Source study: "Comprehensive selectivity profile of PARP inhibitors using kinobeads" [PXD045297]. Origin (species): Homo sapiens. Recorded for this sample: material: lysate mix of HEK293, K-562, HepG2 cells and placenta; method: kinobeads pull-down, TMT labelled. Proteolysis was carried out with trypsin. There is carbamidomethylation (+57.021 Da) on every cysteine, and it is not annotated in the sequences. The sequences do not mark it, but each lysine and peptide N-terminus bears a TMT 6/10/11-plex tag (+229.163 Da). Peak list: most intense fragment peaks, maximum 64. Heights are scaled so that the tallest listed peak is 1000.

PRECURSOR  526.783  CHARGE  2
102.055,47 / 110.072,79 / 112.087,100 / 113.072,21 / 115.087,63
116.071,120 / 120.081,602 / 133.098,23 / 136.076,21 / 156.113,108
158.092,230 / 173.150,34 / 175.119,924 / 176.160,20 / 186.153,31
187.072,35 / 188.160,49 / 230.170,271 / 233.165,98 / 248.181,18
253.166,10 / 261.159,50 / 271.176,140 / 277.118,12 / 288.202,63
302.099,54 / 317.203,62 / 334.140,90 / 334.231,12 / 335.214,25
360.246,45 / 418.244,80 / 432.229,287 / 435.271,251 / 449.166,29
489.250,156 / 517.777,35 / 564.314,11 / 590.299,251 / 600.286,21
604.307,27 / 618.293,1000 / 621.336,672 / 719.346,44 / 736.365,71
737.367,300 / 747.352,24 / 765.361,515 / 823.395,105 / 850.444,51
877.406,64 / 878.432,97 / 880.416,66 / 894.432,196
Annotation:
y1+ +R 175.119
y2+ +L 288.202
y3+ +F 435.271
y4+ +E 564.314
y5+ +G 621.336
y6+ +D 736.365
b1+ +S 317.203
b2+ +D 432.229
b3+ +G 489.250
b4+ +E 618.293
b5+ +F 765.361
y1-NH3+ 158.092
y2-NH3+ 271.176
y3-NH3+ 418.244
y5-NH3+ 604.307
b4-H2O+ 600.286
b5-H2O+ 747.352
a4+ 590.299
a5+ 737.367
parent-H2O++ 517.777
GE internal 187.072
FL-CO internal 233.165
FL internal 261.159
EF internal 277.118
DGE internal 302.099
GEF internal 334.140
DGEF internal 449.166
immonium E 102.055
immonium R-NH3 112.087
immonium F 120.081
tag ion 230.170
Shortlist:
1) SDGEFLR	almost certain
PTMs: only the fixed ones
Theoretical neutral mass: 1051.5501 Da